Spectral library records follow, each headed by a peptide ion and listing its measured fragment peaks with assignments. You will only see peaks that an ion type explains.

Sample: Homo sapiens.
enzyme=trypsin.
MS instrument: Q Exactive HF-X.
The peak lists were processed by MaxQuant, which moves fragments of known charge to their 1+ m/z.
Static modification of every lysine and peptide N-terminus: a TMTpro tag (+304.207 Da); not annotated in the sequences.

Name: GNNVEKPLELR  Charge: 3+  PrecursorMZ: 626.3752
158.093;1403 y1-NH3
175.119;6760 y1
271.177;892 y2-NH3
288.204;10000 y2
305.215;3256 intact tag
340.187;1515 int PLE
362.237;855 b1
417.246;632 y3
476.280;1306 b2
590.323;3093 b3
610.356;642 y5-NH3
661.394;756 a4
689.391;1545 b4
818.435;2164 b5
1059.688;2025 y6
1171.708;845 y7-NH3
1188.729;2492 y7
1401.839;1218 y9
1460.873;685 b8
1589.915;1602 b9
Confidence: 0.99

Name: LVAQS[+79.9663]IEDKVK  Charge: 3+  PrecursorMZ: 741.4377
305.213;4465 intact tag
390.303;1415 a1
418.298;4793 b1
451.320;10000 y1
517.367;3167 b2
550.388;1307 y2
588.406;3146 b3
785.485;1847 b5-H3PO4
804.482;1078 y9-H3PO4++
982.689;1484 y3
1142.645;1272 b8-H3PO4
Confidence: 0.99

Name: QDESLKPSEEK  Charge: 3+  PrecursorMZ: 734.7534
305.214;2820 intact tag
405.277;389 a1
433.273;1259 b1
451.320;1542 y1
548.300;2073 b2
580.363;1047 y2
649.346;411 a3
677.343;1216 b3
709.406;452 y3
762.467;453 int ESLK
764.375;1735 b4
796.437;572 y4
811.948;346 b9++
849.462;553 a5
876.474;444 b10++
877.455;1371 b5
893.489;10000 y5
1281.766;1003 a6
1309.761;3793 b6
1325.794;1069 y6
1525.907;568 y8
1654.952;752 y9
1769.971;382 y10
2202.244;5522 precursor
Confidence: 0.99